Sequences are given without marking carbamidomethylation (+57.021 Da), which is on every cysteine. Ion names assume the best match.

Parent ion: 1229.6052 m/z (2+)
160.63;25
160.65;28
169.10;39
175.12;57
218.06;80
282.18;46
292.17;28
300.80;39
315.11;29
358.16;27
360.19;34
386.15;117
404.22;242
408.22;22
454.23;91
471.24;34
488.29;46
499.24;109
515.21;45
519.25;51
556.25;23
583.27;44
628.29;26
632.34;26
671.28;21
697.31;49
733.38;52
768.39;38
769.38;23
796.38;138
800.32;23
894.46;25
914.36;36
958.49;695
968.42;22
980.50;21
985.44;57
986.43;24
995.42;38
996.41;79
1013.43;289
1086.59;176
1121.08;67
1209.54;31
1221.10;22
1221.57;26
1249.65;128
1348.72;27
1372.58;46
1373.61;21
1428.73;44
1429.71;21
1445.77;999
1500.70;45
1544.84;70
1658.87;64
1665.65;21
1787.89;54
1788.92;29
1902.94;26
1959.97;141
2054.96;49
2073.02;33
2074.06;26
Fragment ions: y12 1445.77; y8 958.49; b10 1013.43; y3 404.22; y9 1086.59; y17 1959.97; y10 1249.65; b4 386.15; b5 499.24; internal PALGD 454.23; b2 218.06; b10-17 996.41; y13 1544.84; y20^2+ 1121.08; y14 1658.87; y1 175.12; a10 985.44; y6 733.38; y4 519.25; b19 2054.96; internal PAL 282.18; internal PVYK 488.29; b14 1500.70; y12-17 1428.73; internal PALGDE 583.27; internal PA 169.10; b10-18 995.42; b9 914.36; a5 471.24; internal PVY 360.19; b12 1209.54; b3 315.11; internal YK 292.17; a4 358.16; y11 1348.72; y5 632.34; y16 1902.94; y15^2+ 894.46; b6 556.25; b8 800.32; parent-17^2+ 1221.10; y17^2+ 980.50; b7 671.28
ID: GCPALGDENVPVYKPQTLDTQR
Reliability: high
Formula: C105H168N30O36S; Monoisotopic mass: 2457.1958 Da; Precursor error: +0.0 ppm; Matched intensity: 85%; Cleavages seen: 18 of 21; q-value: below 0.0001; Precursor neutral mass: 2457.196 Da; Order taken from the database: G1-C2, P15-Q16, T20-Q21

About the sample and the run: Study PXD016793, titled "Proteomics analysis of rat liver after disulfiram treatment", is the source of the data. Sampled organism(s): Rattus norvegicus. Sample conditions: strain: Sprague-Dawley; material: liver; treatment: disulfiram; dose: 100 mg/kg body weight; medium: standard diet; time: 12 weeks. Enzymatic digestion was performed using trypsin. Instrument: Q Exactive, HCD.